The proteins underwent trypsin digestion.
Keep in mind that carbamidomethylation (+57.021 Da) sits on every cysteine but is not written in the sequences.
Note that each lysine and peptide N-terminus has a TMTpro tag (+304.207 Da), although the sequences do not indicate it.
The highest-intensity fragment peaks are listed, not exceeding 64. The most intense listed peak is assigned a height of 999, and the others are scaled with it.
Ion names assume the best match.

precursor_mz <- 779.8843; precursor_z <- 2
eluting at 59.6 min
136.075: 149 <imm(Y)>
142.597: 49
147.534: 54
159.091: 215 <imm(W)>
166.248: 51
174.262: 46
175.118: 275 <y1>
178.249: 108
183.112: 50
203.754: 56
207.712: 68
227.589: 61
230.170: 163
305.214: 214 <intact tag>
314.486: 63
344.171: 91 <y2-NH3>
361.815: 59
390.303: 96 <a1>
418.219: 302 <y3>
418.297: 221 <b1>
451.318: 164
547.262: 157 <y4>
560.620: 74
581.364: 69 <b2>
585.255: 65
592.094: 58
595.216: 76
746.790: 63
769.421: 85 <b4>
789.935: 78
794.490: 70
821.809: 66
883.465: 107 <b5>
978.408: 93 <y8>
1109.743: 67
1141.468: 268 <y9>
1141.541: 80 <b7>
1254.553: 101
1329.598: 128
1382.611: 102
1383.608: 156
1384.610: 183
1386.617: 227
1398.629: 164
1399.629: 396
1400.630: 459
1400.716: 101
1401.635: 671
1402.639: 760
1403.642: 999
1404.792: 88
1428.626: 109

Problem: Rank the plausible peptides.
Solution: LYGMNEEGWR
ID confidence: 99%

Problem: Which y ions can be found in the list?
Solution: y1, y3, y4, y8 and y9.

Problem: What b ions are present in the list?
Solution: b1, b2, b4, b5 and b7.